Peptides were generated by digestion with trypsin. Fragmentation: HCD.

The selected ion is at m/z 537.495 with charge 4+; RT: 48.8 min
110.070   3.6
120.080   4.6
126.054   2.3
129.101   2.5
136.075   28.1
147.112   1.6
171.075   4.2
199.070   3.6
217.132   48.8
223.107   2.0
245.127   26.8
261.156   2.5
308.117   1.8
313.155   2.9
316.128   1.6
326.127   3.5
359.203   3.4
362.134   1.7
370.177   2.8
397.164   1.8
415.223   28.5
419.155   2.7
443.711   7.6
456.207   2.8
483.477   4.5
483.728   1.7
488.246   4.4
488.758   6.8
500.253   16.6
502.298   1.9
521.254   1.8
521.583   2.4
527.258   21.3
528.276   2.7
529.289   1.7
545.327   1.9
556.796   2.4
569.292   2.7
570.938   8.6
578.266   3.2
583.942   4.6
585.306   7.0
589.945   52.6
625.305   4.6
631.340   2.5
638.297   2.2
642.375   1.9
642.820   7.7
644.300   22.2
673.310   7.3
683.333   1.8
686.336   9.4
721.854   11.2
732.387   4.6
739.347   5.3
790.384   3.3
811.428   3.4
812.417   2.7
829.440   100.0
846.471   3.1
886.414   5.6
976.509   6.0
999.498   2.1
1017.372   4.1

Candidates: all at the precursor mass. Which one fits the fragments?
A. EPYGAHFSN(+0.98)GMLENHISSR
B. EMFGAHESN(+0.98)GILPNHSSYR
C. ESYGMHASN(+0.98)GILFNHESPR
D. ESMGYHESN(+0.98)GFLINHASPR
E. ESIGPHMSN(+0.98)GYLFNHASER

Option C, ESYGMHASN(+0.98)GILFNHESPR. b and y ions matched to peaks: 1 for A, 2 for B, 21 for C, 6 for D and 2 for E.

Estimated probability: 0.99
Peaks accounted for: 589.945 (y16^3); 136.075 (Imm-Y); 644.300 (y17^3); 527.258 (y14^3); 500.253 (y8^2); 721.854 (y13^2); 686.336 (y12^2); 570.938 (y15^3); 642.820 (y11^2); 443.711 (y7^2); 673.310 (y18^3); 585.306 (y10^2); 886.414 (y7); 739.347 (y6); 625.305 (y5); 120.080 (Imm-F); 483.477 (y17^4); 488.246 (y4); 1017.372 (b10-H2O); 110.070 (Imm-H); 199.070 (b2-H2O); 326.127 (internal GMH); 359.203 (y3); 790.384 (y14^2); 313.155 (y5^2); 370.177 (y6^2); 419.155 (b4-H2O); 556.796 (y9^2); 999.498 (y8); 397.164 (internal GMHA); 362.134 (b3-H2O); 483.728 (y17^4 13C)